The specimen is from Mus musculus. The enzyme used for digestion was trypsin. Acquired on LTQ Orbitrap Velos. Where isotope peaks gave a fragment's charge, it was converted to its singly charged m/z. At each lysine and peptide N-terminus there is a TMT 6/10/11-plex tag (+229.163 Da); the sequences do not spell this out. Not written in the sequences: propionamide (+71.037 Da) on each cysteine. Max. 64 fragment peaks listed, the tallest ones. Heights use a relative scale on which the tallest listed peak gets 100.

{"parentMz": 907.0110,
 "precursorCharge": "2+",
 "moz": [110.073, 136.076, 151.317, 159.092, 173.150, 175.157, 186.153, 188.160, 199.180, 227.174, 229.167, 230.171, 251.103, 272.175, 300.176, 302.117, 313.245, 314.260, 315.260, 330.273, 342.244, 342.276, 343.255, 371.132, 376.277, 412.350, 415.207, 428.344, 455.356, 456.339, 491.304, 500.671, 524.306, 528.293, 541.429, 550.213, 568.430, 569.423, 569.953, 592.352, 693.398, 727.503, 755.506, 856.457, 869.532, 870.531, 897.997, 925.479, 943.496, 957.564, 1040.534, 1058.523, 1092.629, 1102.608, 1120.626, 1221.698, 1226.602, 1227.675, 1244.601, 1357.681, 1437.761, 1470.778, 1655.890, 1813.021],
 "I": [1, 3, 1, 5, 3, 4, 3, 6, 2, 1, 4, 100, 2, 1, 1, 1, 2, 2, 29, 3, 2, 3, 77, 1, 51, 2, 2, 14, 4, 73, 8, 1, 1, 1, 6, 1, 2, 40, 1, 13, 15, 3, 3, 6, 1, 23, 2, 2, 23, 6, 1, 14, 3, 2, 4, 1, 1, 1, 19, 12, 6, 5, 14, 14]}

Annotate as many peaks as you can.
376.277 (y1 +K), 491.304 (y2 +N[Deamidated]), 592.352 (y3 +T), 693.398 (y4 +T), 856.457 (y5 +Y), 943.496 (y6 +S), 1058.523 (y7 +D), 1244.601 (y8 +W), 1357.681 (y9 +I), 1470.778 (y10 +I), 343.255 (b1 +L), 456.339 (b2 +I), 569.423 (b3 +I), 755.506 (b4 +W), 870.531 (b5 +D), 957.564 (b6 +S), 1120.626 (b7 +Y), 1437.761 (b10 +TTN[Deamidated]), 925.479 (y6-H2O), 1226.602 (y8-H2O), 1102.608 (b7-H2O), 315.260 (a1), 428.344 (a2), 541.429 (a3), 727.503 (a4), 1092.629 (a7), 1813.021 (precursor), 199.180 (II-CO internal), 227.174 (II internal), 251.103 (SY internal), 302.117 (WD internal), 136.076 (imm Y), 159.092 (imm W), 230.171 (tag ion)

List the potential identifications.
LIIWDSYTTN[Deamidated]K
Estimated confidence: high, 99%

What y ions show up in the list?
y1, y2, y3, y4, y5, y6, y7, y8, y9 and y10.

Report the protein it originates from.
Guanine nucleotide-binding protein G(I)/G(S)/G(T) subunit beta-2 (Gnb2, P62880), residues 79 to 89; the same sequence is also encoded elsewhere (other genes: 2).

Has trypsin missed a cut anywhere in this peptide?
It has none.

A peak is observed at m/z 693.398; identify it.
The ion y4 gives the peak at m/z 693.398; it corresponds to the last 4 residues (TTNK), charge 1+.